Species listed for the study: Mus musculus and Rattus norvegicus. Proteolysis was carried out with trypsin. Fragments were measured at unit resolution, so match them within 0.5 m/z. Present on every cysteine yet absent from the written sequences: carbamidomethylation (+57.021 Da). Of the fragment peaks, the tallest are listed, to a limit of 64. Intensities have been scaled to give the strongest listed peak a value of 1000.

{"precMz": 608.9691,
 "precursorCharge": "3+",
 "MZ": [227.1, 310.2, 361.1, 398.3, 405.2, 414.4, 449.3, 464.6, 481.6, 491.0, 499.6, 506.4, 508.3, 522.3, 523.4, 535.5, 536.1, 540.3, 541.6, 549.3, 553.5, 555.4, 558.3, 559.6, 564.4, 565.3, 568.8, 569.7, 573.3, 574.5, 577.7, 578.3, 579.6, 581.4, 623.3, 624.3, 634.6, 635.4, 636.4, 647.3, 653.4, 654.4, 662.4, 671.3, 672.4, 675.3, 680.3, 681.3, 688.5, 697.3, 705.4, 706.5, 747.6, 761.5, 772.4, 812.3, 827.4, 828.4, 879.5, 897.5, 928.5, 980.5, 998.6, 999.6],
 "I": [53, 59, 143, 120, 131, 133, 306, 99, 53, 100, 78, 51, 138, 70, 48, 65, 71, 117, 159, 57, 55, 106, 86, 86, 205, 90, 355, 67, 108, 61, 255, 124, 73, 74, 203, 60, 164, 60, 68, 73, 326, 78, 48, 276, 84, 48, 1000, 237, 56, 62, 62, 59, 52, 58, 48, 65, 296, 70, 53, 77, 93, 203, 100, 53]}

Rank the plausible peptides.
- IATQGSLPETFGDFWR	99%

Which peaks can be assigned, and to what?
680.3 -> y5; 568.8 -> y9-18^2+; 653.4 -> b7-18; 449.3 -> b9^2+; 827.4 -> y6; 671.3 -> b7; 577.7 -> y9^2+; 681.3 -> y5 isotope; 564.4 -> b11-18^2+; 980.5 -> b10-18; 623.3 -> y4; 634.6 -> y10^2+; 361.1 -> y2; 508.3 -> y3; 414.4 -> y6^2+ or b4; 540.3 -> b6-18; 573.3 -> b11^2+; 998.6 -> b10; 928.5 -> y7; 558.3 -> b6; 672.4 -> b7 isotope; 897.5 -> b9; 828.4 -> y6 isotope; 624.3 -> y4 isotope; 999.6 -> b10 isotope

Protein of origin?
Receptor-type tyrosine-protein phosphatase delta (Ptprd, Q64487, Mus musculus), residues 1426 to 1441; the same sequence is also encoded elsewhere (other genes: 2).

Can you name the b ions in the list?
b6, b7, b9, b10 and b11.